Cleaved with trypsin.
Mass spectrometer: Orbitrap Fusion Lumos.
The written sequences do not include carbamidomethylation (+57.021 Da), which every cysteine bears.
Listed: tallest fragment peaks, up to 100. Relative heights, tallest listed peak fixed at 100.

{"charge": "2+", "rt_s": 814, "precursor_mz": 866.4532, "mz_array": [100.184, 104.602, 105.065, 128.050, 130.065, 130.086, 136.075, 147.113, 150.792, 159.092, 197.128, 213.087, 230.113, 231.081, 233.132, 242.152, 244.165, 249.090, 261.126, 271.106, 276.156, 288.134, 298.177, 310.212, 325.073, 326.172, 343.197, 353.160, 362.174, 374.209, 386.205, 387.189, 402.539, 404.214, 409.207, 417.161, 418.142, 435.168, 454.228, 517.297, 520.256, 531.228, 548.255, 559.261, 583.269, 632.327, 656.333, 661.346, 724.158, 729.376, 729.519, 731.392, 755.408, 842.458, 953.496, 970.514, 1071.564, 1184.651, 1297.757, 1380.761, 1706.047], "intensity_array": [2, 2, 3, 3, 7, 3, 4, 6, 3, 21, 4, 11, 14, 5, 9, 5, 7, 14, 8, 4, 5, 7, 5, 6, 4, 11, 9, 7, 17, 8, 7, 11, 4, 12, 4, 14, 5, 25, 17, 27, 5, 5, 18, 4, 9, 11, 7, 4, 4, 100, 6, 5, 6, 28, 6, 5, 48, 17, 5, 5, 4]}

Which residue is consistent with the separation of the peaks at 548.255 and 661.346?
A residue mass of 113.084, that of leucine or isoleucine (L/I), matches the observed gap of 113.091.

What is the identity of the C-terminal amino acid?
K = lysine.

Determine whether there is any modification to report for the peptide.
Yes, report oxidation on M3.

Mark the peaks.
147.11  y1
276.16  y2
404.21  y3
517.30  y4
632.33  y5
729.38  y6
842.46  y7
970.51  y8
1071.56  y9
1184.65  y10
1297.76  y11
288.13  b2
435.17  b3
548.26  b4
661.35  b5
130.09  y1-NH3
386.21  y3-H2O
387.19  y3-NH3
953.50  y8-NH3
417.16  b3-H2O
520.26  a4
213.09  internal PD
230.11  internal TQ
231.08  internal TM[Oxidation]-H2O
233.13  internal M[Oxidation]L-CO
249.09  internal TM[Oxidation]
261.13  internal M[Oxidation]L
326.17  internal LPD
343.20  internal ITQ
362.17  internal TM[Oxidation]L
374.21  internal M[Oxidation]LI
454.23  internal QLPD
583.27  internal PDIQE
159.09  imm. W

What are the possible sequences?
WTM[Oxidation]LITQLPDIQEK
Assignment confidence: 99%
Competing matches: none found

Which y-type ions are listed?
y1, y2, y3, y4, y5, y6, y7, y8, y9, y10 and y11.

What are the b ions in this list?
b2, b3, b4 and b5.

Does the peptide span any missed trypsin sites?
Missed cleavages: none.

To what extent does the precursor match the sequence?
+0.3 ppm, based on a calculated m/z of 866.4529.